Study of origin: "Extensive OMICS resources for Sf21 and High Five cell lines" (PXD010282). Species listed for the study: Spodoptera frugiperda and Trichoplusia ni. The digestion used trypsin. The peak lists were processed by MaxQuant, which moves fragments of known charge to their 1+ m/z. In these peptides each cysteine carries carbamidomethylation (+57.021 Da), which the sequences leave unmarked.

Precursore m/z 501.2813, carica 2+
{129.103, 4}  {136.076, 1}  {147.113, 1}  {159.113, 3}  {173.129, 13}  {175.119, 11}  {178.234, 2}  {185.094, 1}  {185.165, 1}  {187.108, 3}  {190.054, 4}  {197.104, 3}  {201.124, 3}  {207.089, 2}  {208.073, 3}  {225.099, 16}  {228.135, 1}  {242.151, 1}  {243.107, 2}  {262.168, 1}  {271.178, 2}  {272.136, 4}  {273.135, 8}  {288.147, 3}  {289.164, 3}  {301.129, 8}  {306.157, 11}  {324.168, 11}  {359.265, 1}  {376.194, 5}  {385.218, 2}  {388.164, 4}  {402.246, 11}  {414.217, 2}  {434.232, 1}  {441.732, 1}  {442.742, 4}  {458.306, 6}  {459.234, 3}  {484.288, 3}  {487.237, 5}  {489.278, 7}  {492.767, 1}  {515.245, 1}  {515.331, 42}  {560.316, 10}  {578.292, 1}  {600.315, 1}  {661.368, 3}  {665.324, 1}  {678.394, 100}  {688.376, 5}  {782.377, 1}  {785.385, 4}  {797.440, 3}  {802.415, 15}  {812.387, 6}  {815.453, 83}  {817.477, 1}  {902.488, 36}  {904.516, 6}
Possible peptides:
1. VSHYIINR (99%)
Modifications: none | Error: +2.6 ppm | Matched intensity: 76% | Bond coverage: 7 of 7 | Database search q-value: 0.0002 | Observed mass: 1000.548 Da
Marked peaks: 136.076 is immonium Y, 159.113 is a2, 175.119 is y1, 187.108 is b2, 197.104 is internal SH-CO, 207.089 is internal SH-H2O, 225.099 is internal SH, 228.135 is internal IN, 272.136 is y2-NH3, 273.135 is internal HY-CO, 289.164 is y2, 301.129 is internal HY, 306.157 is b3-H2O, 324.168 is b3, 385.218 is y3-NH3, 388.164 is internal SHY, 402.246 is y3, 414.217 is internal HYI, 442.742 is y7-H2O++, 459.234 is a4, 487.237 is b4, 492.767 is precursor-NH3++, 515.331 is y4, 600.315 is b5, 661.368 is y5-NH3, 678.394 is y5, 815.453 is y6, 902.488 is y7